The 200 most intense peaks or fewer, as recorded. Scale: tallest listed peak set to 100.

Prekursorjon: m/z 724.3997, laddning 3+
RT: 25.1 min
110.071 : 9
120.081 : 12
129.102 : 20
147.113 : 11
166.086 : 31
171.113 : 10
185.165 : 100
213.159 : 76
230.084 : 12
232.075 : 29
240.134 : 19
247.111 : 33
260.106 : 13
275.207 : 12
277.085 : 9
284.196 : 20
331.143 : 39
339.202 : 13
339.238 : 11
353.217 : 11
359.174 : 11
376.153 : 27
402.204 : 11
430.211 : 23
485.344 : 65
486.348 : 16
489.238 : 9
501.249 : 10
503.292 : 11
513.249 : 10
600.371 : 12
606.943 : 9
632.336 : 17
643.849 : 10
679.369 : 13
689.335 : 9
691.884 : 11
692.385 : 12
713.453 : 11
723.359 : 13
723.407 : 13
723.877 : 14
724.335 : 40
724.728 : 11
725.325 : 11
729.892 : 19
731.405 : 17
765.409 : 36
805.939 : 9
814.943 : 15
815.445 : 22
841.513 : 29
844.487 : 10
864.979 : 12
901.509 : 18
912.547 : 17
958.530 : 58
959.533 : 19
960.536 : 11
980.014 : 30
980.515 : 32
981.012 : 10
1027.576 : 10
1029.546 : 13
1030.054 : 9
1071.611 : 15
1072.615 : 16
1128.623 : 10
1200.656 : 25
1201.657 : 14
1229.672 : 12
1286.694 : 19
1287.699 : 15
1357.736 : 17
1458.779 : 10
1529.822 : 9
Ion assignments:
y1-H2O	129.102
y1	147.113
int VA	171.113
a2	185.165
b2	213.159
int AC(cam)	232.075
int C(cam)V	260.106
y2	275.207
b3	284.196
int VAC(cam)	331.143
int PLK	339.238
int C(cam)VV	359.174
int VAC(cam)V	430.211
y4	485.344
y4 M+1	486.348
y5	600.371
y13^2+	643.849
y14^2+	679.369
y6	713.453
y15^2+	729.892
y16^2+	765.409
y17-H2O^2+	805.939
y17^2+	814.943
y17^2+ M+1	815.445
y8	841.513
y9	912.547
y20^2+	980.014
y20^2+ M+1	980.515
y20^2+ M+2	981.012
y10	1027.576
y21^2+	1029.546
y21^2+ M+1	1030.054
y11	1128.623
y12	1229.672
y13	1286.694
y13 M+1	1287.699
y14	1357.736
y15	1458.779
y16	1529.822
Peptide: IVAC(cam)VVATAGTTDAGAIDPLKK (near certain)
Modifications: carbamidomethylation on C4
Monoisotopic mass: 2170.1668 Da
Error: +4.8 ppm
Matched intensity: 58%
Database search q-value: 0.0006
Residues whose order the peaks leave open: C4-V5, G15-A16, P19-L20

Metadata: Conditions of this sample: material: biological traces on historical clothing; extract: SDS-PAGE single band, trypsin digest. The peptides result from digestion with trypsin. The mass spectrometer used for acquisition was Orbitrap Astral.